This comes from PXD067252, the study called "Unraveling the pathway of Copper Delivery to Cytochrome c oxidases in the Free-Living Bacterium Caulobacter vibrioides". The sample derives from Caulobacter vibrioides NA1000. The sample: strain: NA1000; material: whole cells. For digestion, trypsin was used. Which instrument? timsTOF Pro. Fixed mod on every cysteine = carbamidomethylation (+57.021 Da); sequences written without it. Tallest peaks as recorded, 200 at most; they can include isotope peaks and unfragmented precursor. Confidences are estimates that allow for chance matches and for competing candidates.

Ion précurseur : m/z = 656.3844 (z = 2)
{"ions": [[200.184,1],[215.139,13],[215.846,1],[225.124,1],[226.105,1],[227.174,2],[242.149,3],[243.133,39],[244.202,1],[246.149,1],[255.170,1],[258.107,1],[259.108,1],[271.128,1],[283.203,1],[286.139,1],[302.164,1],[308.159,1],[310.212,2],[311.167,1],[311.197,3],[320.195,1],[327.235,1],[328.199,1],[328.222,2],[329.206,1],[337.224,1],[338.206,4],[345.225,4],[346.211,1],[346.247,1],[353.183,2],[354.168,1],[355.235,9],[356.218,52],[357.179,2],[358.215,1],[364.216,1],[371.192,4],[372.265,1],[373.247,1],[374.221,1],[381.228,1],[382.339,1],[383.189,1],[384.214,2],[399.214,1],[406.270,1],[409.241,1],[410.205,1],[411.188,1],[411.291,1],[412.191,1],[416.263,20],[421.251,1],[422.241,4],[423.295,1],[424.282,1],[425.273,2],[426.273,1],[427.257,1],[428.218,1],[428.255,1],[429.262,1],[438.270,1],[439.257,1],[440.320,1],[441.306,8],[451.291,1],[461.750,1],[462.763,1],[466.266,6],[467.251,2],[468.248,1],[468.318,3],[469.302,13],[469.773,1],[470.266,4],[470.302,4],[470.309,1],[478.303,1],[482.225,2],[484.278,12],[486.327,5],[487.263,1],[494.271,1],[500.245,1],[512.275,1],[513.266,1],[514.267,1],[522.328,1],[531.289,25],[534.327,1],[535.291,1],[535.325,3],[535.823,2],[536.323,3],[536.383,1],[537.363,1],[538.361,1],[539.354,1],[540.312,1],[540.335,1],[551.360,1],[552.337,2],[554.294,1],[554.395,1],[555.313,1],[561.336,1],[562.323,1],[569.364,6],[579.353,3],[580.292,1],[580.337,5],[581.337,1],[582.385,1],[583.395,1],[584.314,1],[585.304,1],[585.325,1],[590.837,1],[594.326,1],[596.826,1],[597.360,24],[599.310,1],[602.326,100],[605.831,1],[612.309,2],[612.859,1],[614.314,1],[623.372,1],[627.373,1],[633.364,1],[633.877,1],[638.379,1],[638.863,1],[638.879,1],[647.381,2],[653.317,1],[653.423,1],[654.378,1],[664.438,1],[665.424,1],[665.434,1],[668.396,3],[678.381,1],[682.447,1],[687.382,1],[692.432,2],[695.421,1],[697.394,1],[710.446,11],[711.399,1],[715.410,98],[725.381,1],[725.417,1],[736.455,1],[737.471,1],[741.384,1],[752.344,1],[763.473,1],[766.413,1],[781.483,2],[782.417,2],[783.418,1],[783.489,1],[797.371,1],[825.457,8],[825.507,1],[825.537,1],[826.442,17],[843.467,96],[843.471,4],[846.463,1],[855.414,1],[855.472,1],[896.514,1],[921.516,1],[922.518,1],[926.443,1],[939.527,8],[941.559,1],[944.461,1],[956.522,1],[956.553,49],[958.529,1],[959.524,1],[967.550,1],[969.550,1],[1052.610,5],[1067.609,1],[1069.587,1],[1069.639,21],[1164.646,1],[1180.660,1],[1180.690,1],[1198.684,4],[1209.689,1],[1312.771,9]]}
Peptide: LELLQIADAVAR, confident, 99%
Intensity explained: 85%
Organism: Caulobacter vibrioides
Precursor neutral mass: 1310.754 Da
Order not fixed by the main ion series: V10-R12
Fragment matches:
- a2, 215.139
- b2-H2O, 225.124
- int. LL, 227.174
- int. LQ, 242.149
- b2, 243.133
- int. ADA, 258.107
- int. DAV, 286.139
- y3-NH3, 328.199
- a3, 328.222
- b3-H2O, 338.206
- y3, 345.225
- int. LLQ, 355.235
- b3, 356.218
- int. ADAV, 357.179
- int. IADA, 371.192
- y4, 416.263
- y8^2, 422.241
- int. LQIA, 426.273
- int. QIAD, 428.218
- a4, 441.306
- b4-H2O, 451.291
- int. LLQI, 468.318
- b4, 469.302
- y9-H2O^2, 469.773
- y9-NH3^2, 470.266
- b4 13C, 470.302
- int. ELLQ, 484.278
- y5, 531.289
- y10^2, 535.325
- y10^2 13C, 535.823
- y10^2 13C2, 536.323
- a5, 569.364
- b5-H2O, 579.353
- b5-NH3, 580.337
- b5-NH3 13C, 581.337
- y6-H2O, 584.314
- y6-NH3, 585.304
- y11-H2O^2, 590.837
- b5, 597.360
- y6, 602.326
- prec-H2O^2, 647.381
- a6, 682.447
- b6-H2O, 692.432
- y7-H2O, 697.394
- b6, 710.446
- y7, 715.410
- b7-H2O, 763.473
- b7, 781.483
- y8-H2O, 825.457
- y8-NH3, 826.442
- y8, 843.467
- b8, 896.514
- y9-NH3, 939.527
- y9, 956.553
- b9, 967.550
- y10-NH3, 1052.610
- y10, 1069.639
- y11-H2O, 1180.660
- y11, 1198.684